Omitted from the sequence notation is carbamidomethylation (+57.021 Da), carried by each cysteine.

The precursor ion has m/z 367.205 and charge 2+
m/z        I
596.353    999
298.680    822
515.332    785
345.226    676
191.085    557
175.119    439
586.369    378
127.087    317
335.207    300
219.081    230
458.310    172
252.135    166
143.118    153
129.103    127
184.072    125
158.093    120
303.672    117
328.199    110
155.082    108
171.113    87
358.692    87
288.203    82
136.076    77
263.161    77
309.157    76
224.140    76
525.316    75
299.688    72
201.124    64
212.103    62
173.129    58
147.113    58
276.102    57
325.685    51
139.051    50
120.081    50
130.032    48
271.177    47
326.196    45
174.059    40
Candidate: M(ox)AGALVR [60%] or M(ox)AAGVIR [30%]
The fragments do not clearly separate these candidates.
Labelled peaks for the first candidate: 155.08 b2-CH4SO | 158.09 y1-NH3 | 175.12 y1 | 191.09 a2 | 212.10 b3-CH4SO | 219.08 b2 | 276.10 b3 | 335.21 parent-CH4SO^2+ | 358.69 parent-NH3^2+ | 458.31 y4 | 515.33 y5 | 586.37 y6

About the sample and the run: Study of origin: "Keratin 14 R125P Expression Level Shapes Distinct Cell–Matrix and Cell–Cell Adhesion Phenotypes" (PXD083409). Source species: Homo sapiens. Sample details: material: integrin adhesion complexes from keratinocytes; time: 72 h culture; extract: DTBP-crosslinked integrin adhesion complex isolation, in-gel trypsin digestion. enzyme=trypsin. Recorded on Q Exactive HF.